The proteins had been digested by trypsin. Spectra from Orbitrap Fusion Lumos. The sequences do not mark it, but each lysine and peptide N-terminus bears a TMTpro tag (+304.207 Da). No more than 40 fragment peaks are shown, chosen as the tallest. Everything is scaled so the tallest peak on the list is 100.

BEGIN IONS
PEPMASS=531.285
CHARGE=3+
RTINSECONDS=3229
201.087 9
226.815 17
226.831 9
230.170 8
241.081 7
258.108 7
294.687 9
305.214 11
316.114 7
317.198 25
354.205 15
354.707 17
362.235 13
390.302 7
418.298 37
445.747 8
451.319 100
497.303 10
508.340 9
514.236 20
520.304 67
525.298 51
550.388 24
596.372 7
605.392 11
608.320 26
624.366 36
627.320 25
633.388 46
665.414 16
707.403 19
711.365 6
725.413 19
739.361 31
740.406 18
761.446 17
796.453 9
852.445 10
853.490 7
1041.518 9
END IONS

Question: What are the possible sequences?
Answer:
#1 DSTMIIISHDR (0.99)

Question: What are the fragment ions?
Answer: 514.236 = y4, 627.320 = y5, 740.406 = y6, 853.490 = y7, 608.320 = b3, 739.361 = b4, 852.445 = b5, 711.365 = a4, 305.214 = whole tag
Probably mixed in: GYVTAEDVK, charge 3, m/z 530.64; its peaks: 451.319 = y1, 525.298 = b2, 550.388 = y2, 624.366 = b3, 665.414 = y3, 725.413 = b4, 796.453 = b5